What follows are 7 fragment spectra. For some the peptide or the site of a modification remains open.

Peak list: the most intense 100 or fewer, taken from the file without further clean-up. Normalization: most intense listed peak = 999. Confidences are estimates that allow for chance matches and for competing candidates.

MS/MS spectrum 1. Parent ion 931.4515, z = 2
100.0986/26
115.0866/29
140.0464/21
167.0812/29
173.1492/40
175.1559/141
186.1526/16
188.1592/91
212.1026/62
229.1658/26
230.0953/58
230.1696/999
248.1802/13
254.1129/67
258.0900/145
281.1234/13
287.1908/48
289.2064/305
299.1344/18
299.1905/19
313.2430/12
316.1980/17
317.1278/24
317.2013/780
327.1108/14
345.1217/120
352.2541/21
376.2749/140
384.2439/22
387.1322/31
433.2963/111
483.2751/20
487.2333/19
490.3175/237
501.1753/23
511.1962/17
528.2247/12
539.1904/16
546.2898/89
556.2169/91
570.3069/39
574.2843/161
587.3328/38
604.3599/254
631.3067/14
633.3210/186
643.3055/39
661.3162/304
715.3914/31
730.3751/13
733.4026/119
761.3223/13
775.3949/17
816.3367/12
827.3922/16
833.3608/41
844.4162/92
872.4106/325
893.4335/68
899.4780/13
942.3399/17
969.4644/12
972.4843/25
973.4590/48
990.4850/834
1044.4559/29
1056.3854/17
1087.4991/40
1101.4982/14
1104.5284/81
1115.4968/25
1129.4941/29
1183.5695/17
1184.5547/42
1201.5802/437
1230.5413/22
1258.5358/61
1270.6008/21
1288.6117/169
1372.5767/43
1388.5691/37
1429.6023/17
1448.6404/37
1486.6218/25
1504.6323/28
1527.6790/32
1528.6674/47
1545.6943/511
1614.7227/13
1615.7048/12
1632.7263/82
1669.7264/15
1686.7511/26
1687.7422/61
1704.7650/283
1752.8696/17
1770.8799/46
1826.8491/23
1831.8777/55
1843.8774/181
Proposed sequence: unknown
Observed mass: 1860.888 Da

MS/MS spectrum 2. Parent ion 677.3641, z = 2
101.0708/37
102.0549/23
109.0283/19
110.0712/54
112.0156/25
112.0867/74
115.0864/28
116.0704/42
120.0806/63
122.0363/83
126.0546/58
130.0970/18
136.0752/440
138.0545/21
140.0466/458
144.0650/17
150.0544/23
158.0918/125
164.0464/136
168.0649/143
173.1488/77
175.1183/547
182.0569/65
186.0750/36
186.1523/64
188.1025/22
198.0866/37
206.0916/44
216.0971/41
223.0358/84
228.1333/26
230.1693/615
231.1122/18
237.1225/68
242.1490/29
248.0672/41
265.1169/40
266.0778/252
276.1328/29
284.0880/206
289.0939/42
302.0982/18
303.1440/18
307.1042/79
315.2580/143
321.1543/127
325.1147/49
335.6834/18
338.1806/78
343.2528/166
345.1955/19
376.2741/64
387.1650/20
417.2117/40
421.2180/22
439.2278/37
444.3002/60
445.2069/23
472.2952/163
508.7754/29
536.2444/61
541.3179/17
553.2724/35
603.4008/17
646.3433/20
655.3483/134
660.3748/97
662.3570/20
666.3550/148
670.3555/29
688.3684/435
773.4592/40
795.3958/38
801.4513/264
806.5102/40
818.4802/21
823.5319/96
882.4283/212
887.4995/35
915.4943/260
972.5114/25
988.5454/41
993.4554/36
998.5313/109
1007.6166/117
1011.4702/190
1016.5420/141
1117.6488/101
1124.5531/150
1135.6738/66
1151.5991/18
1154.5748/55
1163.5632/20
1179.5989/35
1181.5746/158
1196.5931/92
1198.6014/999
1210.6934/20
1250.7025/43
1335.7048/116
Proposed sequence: [TMT6plex]-LESEINTYR
P(correct): 0.75
Other candidates: another sequence or form, probability 0.25
Observed mass: 1352.714 Da
Fragment annotation:
| m/z | ion |
|---|---|
| 102.0549 | imm E |
| 112.0867 | imm R-NH3 |
| 136.0752 | imm Y |
| 158.0918 | y1-NH3 |
| 175.1183 | y1 |
| 230.1693 | whole tag |
| 315.2580 | a1 |
| 321.1543 | y2-NH3 |
| 338.1806 | y2 |
| 343.2528 | b1 |
| 421.2180 | y3-H2O |
| 439.2278 | y3 |
| 444.3002 | a2 |
| 472.2952 | b2 |
| 536.2444 | y4-NH3 |
| 541.3179 | b3-H2O |
| 553.2724 | y4 |
| 660.3748 | a4 |
| 666.3550 | y5 |
| 670.3555 | b4-H2O |
| 688.3684 | b4 |
| 773.4592 | a5 |
| 795.3958 | y6 |
| 801.4513 | b5 |
| 882.4283 | y7 |
| 887.4995 | a6 |
| 915.4943 | b6 |
| 988.5454 | a7 |
| 993.4554 | y8-H2O |
| 998.5313 | b7-H2O |
| 1011.4702 | y8 |
| 1016.5420 | b7 |
| 1179.5989 | b8 |

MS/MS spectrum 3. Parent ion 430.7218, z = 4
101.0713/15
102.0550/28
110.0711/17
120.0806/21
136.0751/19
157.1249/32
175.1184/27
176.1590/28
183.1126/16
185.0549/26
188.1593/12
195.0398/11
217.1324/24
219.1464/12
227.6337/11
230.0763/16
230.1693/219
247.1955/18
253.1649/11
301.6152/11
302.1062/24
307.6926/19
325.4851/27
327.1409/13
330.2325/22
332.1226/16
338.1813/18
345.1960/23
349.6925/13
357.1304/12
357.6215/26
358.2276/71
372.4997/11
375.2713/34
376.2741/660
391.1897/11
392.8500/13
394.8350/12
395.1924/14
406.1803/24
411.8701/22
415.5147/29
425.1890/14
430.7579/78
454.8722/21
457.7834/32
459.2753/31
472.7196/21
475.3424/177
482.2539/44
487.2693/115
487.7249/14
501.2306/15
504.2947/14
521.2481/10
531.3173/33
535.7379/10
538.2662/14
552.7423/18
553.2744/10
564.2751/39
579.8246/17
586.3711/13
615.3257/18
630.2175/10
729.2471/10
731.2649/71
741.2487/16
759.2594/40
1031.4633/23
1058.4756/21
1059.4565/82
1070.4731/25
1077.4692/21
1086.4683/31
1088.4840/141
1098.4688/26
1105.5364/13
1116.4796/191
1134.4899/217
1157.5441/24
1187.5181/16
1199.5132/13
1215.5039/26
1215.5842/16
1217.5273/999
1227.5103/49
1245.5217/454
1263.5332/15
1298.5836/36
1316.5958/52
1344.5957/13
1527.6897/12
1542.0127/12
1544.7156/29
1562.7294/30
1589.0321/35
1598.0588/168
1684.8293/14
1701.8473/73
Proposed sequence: no peptide assigned
Observed mass: 1718.858 Da

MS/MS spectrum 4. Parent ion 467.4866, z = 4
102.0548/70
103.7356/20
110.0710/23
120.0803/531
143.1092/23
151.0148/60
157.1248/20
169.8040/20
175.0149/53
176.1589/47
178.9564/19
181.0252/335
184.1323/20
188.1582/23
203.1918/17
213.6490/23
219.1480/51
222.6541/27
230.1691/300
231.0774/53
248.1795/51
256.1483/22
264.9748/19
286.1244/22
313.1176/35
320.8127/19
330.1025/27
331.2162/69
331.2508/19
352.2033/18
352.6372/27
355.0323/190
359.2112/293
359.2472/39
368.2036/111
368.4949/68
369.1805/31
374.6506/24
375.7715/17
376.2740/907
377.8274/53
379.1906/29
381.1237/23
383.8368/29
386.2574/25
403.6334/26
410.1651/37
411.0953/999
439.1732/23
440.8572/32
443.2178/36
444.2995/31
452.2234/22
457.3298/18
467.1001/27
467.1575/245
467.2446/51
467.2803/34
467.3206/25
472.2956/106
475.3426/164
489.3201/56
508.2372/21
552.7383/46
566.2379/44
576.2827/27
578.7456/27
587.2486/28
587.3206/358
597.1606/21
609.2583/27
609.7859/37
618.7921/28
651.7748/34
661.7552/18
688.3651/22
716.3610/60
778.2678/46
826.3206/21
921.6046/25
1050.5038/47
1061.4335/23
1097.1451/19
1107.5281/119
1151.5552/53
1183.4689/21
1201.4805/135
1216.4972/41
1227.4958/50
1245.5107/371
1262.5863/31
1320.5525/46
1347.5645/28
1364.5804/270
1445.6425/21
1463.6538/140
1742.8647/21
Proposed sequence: [TMT6plex]-EIDETFENFVK[TMT6plex] with a potassium ion in place of a proton (+37.956 Da) (unlocalised)
P(correct): 0.90
Organism: Nematostella vectensis
Observed mass: 1865.917 Da
Fragment annotation:
| m/z | ion |
|---|---|
| 102.0548 | imm E |
| 120.0803 | imm F |
| 230.1691 | whole tag |
| 331.2162 | a1 |
| 359.2112 | b1 |
| 359.2472 | y1-NH3 |
| 376.2740 | y1 |
| 443.2178 | y5-H2O²⁺ |
| 444.2995 | a2 |
| 452.2234 | y5²⁺ |
| 457.3298 | y2-H2O |
| 472.2956 | b2 |
| 475.3426 | y2 |
| 576.2827 | y7²⁺ |
| 587.3206 | b3 |
| 688.3651 | a4 |
| 716.3610 | b4 |
| 1050.5038 | y6 |
| 1151.5552 | y7 |
| 1227.4958 | b8-H2O |
| 1245.5107 | b8 |
| 1262.5863 | y8-H2O |

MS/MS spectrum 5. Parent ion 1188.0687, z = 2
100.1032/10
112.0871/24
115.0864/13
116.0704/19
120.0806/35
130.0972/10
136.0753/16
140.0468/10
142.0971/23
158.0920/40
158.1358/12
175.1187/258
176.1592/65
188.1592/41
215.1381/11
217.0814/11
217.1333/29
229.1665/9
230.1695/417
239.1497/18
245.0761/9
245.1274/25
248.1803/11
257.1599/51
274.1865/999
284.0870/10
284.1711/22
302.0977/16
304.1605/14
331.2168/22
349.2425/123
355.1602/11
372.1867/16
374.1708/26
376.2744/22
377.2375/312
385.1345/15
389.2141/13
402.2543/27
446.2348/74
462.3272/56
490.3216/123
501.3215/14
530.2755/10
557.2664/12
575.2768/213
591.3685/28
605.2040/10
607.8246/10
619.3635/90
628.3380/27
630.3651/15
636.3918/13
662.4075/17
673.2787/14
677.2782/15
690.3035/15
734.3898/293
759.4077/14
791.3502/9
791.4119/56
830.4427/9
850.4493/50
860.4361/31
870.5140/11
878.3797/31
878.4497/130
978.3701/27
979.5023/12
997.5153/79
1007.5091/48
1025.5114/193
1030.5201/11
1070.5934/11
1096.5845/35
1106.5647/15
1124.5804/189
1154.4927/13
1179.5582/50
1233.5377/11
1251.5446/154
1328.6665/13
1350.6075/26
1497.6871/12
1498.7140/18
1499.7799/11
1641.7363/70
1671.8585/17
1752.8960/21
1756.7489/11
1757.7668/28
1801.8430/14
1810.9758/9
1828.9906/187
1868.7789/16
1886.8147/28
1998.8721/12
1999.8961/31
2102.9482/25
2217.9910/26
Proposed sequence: [TMT6plex]-FIEDGSFVPFQ[Deamidated]STDEGDVR
P(correct): 0.98
Mass error: +2.6 ppm
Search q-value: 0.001
Organism: Nematostella vectensis
Observed mass: 2374.123 Da
Residues whose order the peaks leave open: F10-Q11
Fragment annotation:
| m/z | ion |
|---|---|
| 112.0871 | imm R-NH3 |
| 120.0806 | imm F |
| 158.0920 | y1-NH3 |
| 175.1187 | y1 |
| 217.0814 | int. Q[Deamidated]S |
| 217.1333 | int. PF-CO |
| 230.1695 | whole tag |
| 245.0761 | int. ED |
| 245.1274 | int. PF |
| 257.1599 | y2-NH3 |
| 274.1865 | y2 |
| 284.0870 | int. EDG-H2O |
| 302.0977 | int. EDG |
| 349.2425 | a1 |
| 372.1867 | y3-NH3 |
| 374.1708 | int. PFQ[Deamidated] |
| 377.2375 | b1 |
| 389.2141 | y3 |
| 446.2348 | y4 |
| 462.3272 | a2 |
| 490.3216 | b2 |
| 557.2664 | y5-H2O |
| 575.2768 | y5 |
| 591.3685 | a3 |
| 619.3635 | b3 |
| 673.2787 | y6-NH3 |
| 677.2782 | int. PFQ[Deamidated]STD |
| 690.3035 | y6 |
| 734.3898 | b4 |
| 791.3502 | y7 |
| 791.4119 | b5 |
| 850.4493 | a6 |
| 860.4361 | b6-H2O |
| 878.3797 | y8 |
| 878.4497 | b6 |
| 997.5153 | a7 |
| 1007.5091 | b7-H2O |
| 1025.5114 | b7 |
| 1096.5845 | a8 |
| 1106.5647 | b8-H2O |
| 1124.5804 | b8 |
| 1154.4927 | y10 |
| 1179.5582 | prec-NH3²⁺ |
| 1233.5377 | y11-H2O |
| 1251.5446 | y11 |
| 1350.6075 | y12 |
| 1497.6871 | y13 |
| 1641.7363 | y15 |
| 1756.7489 | y16 |
| 1868.7789 | y17-NH3 |
| 1998.8721 | y18 |

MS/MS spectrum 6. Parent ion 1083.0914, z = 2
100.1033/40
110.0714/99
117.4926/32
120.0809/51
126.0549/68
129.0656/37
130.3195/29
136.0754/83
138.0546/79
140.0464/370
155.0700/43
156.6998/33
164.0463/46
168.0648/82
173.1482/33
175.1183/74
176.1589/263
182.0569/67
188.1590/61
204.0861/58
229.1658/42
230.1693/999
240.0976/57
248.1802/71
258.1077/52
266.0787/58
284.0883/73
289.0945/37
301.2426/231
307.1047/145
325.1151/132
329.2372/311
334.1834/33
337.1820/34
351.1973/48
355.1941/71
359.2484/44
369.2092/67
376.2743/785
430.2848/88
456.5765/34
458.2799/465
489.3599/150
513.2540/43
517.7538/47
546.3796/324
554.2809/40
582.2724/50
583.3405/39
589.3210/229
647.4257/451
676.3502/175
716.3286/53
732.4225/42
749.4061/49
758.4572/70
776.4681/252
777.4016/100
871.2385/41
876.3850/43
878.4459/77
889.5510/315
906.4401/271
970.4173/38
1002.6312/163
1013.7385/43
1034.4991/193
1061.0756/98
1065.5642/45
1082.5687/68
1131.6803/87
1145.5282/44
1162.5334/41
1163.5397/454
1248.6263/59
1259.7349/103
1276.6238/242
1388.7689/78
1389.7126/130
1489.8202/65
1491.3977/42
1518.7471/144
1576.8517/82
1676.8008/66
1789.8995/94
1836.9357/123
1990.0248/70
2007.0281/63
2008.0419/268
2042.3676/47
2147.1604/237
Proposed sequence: [TMT6plex]-VEMSTEQEILETGIK[TMT6plex]
P(correct): 0.99
Mass error: -0.9 ppm
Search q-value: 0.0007
Organism: Nematostella vectensis
Observed mass: 2164.168 Da
Cleavage: one end was not made by the enzyme
Residues whose order the peaks leave open: none
Fragment annotation:
| m/z | ion |
|---|---|
| 230.1693 | whole tag |
| 240.0976 | int. EQ-H2O |
| 258.1077 | int. EQ |
| 301.2426 | a1 |
| 329.2372 | b1 |
| 359.2484 | y1-NH3 |
| 376.2743 | y1 |
| 430.2848 | a2 |
| 458.2799 | b2 |
| 489.3599 | y2 |
| 546.3796 | y3 |
| 589.3210 | b3 |
| 647.4257 | y4 |
| 676.3502 | b4 |
| 749.4061 | a5 |
| 758.4572 | y5-H2O |
| 776.4681 | y5 |
| 777.4016 | b5 |
| 878.4459 | a6 |
| 889.5510 | y6 |
| 906.4401 | b6 |
| 1002.6312 | y7 |
| 1034.4991 | b7 |
| 1131.6803 | y8 |
| 1145.5282 | b8-H2O |
| 1163.5397 | b8 |
| 1248.6263 | a9 |
| 1259.7349 | y9 |
| 1276.6238 | b9 |
| 1388.7689 | y10 |
| 1389.7126 | b10 |
| 1489.8202 | y11 |
| 1518.7471 | b11 |
| 1576.8517 | y12 |
| 1789.8995 | b14 |
| 1836.9357 | y14 |

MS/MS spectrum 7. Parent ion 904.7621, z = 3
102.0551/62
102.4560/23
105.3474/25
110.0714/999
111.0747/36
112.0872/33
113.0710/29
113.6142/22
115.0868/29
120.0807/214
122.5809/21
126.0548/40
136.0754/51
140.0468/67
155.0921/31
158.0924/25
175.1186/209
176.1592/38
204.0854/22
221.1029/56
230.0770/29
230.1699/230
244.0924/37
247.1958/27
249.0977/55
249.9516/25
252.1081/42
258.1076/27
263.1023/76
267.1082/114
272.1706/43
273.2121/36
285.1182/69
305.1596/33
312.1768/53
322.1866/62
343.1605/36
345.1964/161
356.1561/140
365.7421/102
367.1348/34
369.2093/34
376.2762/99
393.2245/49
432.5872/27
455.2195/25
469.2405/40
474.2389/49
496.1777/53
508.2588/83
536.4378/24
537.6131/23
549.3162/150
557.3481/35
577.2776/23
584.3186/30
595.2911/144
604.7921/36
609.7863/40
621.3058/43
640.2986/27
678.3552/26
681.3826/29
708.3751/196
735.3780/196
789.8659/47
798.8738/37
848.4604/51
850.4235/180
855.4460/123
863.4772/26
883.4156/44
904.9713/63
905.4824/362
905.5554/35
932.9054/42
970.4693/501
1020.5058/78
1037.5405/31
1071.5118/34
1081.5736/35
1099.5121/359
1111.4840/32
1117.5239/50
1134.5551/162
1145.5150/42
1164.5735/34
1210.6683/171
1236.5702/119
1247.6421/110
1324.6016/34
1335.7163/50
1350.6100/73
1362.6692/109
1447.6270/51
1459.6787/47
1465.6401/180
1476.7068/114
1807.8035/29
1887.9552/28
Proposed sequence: [TMT6plex]-DYSLFDEHNDLNN[Deamidated]GLGEGVAFR
P(correct): 0.95
Mass error: -0.8 ppm
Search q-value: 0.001
Organism: Nematostella vectensis
Observed mass: 2711.264 Da
Residues whose order the peaks leave open: G18-V19
Fragment annotation:
| m/z | ion |
|---|---|
| 102.0551 | imm E |
| 110.0714 | imm H |
| 111.0747 | imm H iso1 |
| 112.0872 | imm R-NH3 |
| 120.0807 | imm F |
| 136.0754 | imm Y |
| 158.0924 | y1-NH3 |
| 175.1186 | y1 |
| 230.0770 | int. ND |
| 230.1699 | whole tag |
| 244.0924 | int. GEG |
| 249.0977 | int. EH-H2O |
| 252.1081 | int. HN |
| 263.1023 | int. FD |
| 267.1082 | int. EH |
| 305.1596 | y2-NH3 |
| 322.1866 | y2 |
| 343.1605 | int. NDL |
| 345.1964 | b1 |
| 367.1348 | int. HND |
| 393.2245 | y3 |
| 496.1777 | int. DEHN |
| 508.2588 | b2 |
| 549.3162 | y5 |
| 577.2776 | b3-H2O |
| 595.2911 | b3 |
| 609.7863 | b8-H2O²⁺ |
| 678.3552 | y6 |
| 708.3751 | b4 |
| 735.3780 | y7 |
| 789.8659 | b11²⁺ |
| 798.8738 | y15-NH3²⁺ |
| 848.4604 | y8 |
| 855.4460 | b5 |
| 932.9054 | b14²⁺ |
| 970.4693 | b6 |
| 1020.5058 | y10 |
| 1071.5118 | a7 |
| 1099.5121 | b7 |
| 1117.5239 | y11-NH3 |
| 1134.5551 | y11 |
| 1236.5702 | b8 |
| 1247.6421 | y12 |
| 1350.6100 | b9 |
| 1362.6692 | y13 |
| 1447.6270 | b10-H2O |
| 1459.6787 | y14-NH3 |
| 1465.6401 | b10 |
| 1476.7068 | y14 |
| 1807.8035 | b13 |

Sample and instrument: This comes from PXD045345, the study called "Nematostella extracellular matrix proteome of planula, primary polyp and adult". Organism: Nematostella vectensis. The peptides result from digestion with trypsin. MS instrument: Q Exactive.